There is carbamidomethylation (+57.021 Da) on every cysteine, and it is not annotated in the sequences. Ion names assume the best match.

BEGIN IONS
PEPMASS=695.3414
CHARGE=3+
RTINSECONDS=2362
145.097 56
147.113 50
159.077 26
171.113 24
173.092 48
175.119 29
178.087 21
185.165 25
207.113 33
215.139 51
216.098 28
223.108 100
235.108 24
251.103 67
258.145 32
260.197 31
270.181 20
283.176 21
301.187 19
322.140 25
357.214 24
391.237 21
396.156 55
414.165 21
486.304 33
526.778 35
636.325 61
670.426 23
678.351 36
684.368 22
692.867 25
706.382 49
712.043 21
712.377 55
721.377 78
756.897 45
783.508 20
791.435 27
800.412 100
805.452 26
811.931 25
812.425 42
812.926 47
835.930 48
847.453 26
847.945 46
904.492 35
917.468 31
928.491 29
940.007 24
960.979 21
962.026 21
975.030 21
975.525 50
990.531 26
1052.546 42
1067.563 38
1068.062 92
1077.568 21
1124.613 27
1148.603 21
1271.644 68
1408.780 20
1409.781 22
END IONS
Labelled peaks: 147.113 is y1+; 260.197 is y2+; 391.237 is y3+; 678.351 is y6+; 791.435 is y7+; 928.491 is y8+; 1271.644 is y12+; 636.325 is y12++; 692.867 is y13++; 721.377 is y14++; 756.897 is y15++; 800.412 is y16++; 835.930 is y17++; 917.468 is y18++; 960.979 is y19++; 251.103 is b2+; 414.165 is b3+; 712.377 is y14-H2O++; 396.156 is b3-H2O+; 223.108 is a2+; 159.077 is internal AS; 171.113 is internal GI; 207.113 is internal YA-CO; 216.098 is internal SAG; 235.108 is internal YA; 322.140 is internal SYA
Sequence: YSYASAGIGGTQHLSAEMLK (0.99)
Formula: C91H142N24O30S | Mass error: -1.0 ppm | Share of listed intensity explained: 48% | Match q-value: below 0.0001 | From protein: Probable extra-cytoplasmic solute receptor (H16_B1450, Q0K186) | Species: Cupriavidus necator | Precursor neutral mass: 2083.002 Da

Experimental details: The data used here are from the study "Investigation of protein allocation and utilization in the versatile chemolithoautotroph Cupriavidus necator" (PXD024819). The sample originates from Cupriavidus necator H16. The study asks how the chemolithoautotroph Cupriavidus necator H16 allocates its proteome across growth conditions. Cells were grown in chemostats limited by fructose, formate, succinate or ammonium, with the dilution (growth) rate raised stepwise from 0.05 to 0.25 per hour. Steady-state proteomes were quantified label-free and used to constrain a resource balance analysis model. Sample conditions: strain: H16 (DSM 428); genome: GCA_000009285.2; material: whole cells; setting: chemostat steady state; medium: minimal medium, ammonium limitation (fructose carbon source); dilution rate: 0.20 per hour. Proteolysis: trypsin. Data were collected with HCD fragmentation on Q Exactive HF.